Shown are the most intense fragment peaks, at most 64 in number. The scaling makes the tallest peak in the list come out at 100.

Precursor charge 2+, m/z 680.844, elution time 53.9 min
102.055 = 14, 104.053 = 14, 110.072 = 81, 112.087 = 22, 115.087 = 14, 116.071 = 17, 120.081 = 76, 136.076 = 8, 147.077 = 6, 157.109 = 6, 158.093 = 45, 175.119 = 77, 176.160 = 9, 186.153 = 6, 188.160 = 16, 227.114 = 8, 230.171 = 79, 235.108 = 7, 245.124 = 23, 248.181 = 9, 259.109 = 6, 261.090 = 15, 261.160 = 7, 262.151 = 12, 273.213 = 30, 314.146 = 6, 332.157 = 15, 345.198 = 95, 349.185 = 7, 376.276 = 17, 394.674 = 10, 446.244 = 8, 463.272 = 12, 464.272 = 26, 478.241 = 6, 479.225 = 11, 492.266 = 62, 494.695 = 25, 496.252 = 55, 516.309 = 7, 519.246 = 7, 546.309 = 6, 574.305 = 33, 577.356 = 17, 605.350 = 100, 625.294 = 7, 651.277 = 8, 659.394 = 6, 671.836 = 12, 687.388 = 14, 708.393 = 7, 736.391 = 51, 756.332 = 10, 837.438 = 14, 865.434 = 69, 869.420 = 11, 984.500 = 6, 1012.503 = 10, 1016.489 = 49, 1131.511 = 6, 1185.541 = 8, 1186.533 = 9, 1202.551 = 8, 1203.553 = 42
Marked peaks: 175.12 (y1+ +R), 262.15 (y2+ +S), 349.19 (y3+ +S), 496.25 (y4+ +F), 625.29 (y5+ +E), 756.33 (y6+ +M), 869.42 (y7+ +L), 1016.49 (y8+ +F), 345.20 (b1+ +(tmt)-D), 492.27 (b2+ +F), 605.35 (b3+ +L), 736.39 (b4+ +M), 865.43 (b5+ +E), 1012.50 (b6+ +F), 157.11 (y1-H2O+), 158.09 (y1-NH3+), 245.12 (y2-NH3+), 332.16 (y3-NH3+), 478.24 (y4-H2O+), 479.23 (y4-NH3+), 464.27 (a2+), 577.36 (a3+), 708.39 (a4+), 837.44 (a5+), 671.84 (parent-H2O++), 235.11 (int(FS)), 261.09 (int(ME)), 261.16 (int(FL)), 102.06 (immonium E), 104.05 (immonium M), 112.09 (immonium R-NH3), 120.08 (immonium F), 230.17 (intact tag)
Candidates:
  (tmt)-DFLMEFSSR 99%
Modified residues: a TMT 6/10/11-plex tag on the N-terminus | Molecular formula: C58[13C]4H94N13[15N]O18S | Intensity explained: 70% | Backbone bonds with an ion: 8 of 8 | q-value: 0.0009 | Neutral mass: 1359.673 Da

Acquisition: The specimen is from Mus musculus. Sample conditions: strain: C57BL/6 background; material: tibialis anterior muscle; health: mixed: healthy and Duchenne muscular dystrophy models; multiplexed genotypes: wild type, mdx, mdx52 (3 mice each); fraction: IEF fraction 32. Peptides were generated by digestion with trypsin. Mass spectrometer Q Exactive, fragmentation HCD.